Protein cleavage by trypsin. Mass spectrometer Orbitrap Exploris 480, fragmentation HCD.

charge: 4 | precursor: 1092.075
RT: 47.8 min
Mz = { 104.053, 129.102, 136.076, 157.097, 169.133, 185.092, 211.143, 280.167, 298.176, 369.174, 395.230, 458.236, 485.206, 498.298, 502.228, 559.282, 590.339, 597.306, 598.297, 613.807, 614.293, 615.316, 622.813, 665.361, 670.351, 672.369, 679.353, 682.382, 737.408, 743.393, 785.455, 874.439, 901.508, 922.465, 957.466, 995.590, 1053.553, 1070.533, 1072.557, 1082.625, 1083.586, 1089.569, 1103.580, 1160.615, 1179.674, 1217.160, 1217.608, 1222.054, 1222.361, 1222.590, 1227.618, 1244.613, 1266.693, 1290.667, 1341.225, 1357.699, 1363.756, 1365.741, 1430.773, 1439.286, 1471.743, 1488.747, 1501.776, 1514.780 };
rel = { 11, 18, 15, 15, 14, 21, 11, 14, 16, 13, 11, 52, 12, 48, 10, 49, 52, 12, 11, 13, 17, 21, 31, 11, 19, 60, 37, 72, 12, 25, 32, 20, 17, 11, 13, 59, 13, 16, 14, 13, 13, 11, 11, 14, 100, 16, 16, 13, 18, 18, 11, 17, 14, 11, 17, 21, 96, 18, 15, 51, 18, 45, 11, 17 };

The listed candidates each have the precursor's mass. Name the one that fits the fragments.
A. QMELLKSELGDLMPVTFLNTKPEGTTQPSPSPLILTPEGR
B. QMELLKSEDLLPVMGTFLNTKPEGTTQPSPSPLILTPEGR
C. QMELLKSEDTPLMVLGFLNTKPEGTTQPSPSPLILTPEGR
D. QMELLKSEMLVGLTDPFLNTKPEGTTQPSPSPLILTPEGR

Candidate A, QMELLKSELGDLMPVTFLNTKPEGTTQPSPSPLILTPEGR.

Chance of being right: 99%
Interpreted peaks: y_11 1179.674, y_13 1363.756, y_13^2 682.382, y_6 672.369, y_9 995.590, y_11^2 590.339, y_4 458.236, y_27^2 1439.286, y_5 559.282, y_9^2 498.298, b_13 1488.747, b_12^2 679.353, y_7 785.455, b_11^2 622.813, PS internal 185.092, b_12 1357.699, b_5 615.316, b_12-H2O^2 670.351, b_13-NH3 1471.743, y_25^2 1341.225, b_11 1244.613, b_11-NH3^2 614.293, y_23^2 1217.160, PVT internal 298.176, y_27-NH3^2 1430.773, PS-CO internal 157.097, PVT-H2O internal 280.167, y_12 1266.693, y_22^2 1160.615, b_9 1072.557, b_11-H2O^2 613.807, y_10 1082.625, PSPS internal 369.174, y_14-H2O^2 737.408, b_4-NH3 485.206, b_5-H2O 597.306, PL internal 211.143, b_27^2 1501.776, y_24^2 1290.667, y_21^2 1103.580, immonium M 104.053, b_5-NH3 598.297, PSPL internal 395.230, b_4 502.228